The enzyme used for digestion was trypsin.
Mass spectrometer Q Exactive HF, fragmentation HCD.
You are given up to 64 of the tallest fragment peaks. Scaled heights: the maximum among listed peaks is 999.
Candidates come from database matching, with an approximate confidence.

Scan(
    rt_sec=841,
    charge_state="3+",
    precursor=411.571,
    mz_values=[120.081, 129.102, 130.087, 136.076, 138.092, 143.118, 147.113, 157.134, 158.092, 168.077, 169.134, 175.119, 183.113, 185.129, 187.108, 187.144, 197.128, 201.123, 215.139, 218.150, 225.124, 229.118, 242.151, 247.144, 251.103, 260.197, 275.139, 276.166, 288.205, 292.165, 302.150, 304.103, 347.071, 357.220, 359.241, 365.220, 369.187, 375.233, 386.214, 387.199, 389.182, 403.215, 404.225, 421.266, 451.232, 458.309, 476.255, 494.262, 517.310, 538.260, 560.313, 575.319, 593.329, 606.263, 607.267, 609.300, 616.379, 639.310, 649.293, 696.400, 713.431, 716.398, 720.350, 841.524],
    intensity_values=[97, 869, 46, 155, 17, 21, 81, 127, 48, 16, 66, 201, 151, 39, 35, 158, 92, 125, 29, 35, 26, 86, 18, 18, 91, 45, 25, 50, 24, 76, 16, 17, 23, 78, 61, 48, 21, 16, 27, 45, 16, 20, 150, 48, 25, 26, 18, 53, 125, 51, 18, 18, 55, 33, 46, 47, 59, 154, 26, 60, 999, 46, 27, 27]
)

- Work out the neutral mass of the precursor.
  Applying (m/z − 1.00728) × 3 yields 1231.691 Da.

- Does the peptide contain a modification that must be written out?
  No, nothing to report.

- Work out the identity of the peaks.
  - y1 +R, 175.119
- y2 +T, 276.166
- y3 +Q, 404.225
- y4 +I, 517.310
- y5 +V, 616.379
- y6 +P, 713.431
- y6^2, 357.220
- y7 +K, 841.524
- y7^2, 421.266
- y9^2 +DY, 560.313
- b2 +LD, 229.118
- b6, 716.398
- y1-NH3, 158.092
- y3-H2O, 386.214
- y3-NH3, 387.199
- y6-NH3, 696.400
- a2, 201.123
- internal PV-CO, 169.134
- internal PV, 197.128
- internal IQ, 242.151
- internal YK, 292.165
- imm(Y), 136.076

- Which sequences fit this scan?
  LDYKPVIQTR [0.99]

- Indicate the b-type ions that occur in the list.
  b2 and b6.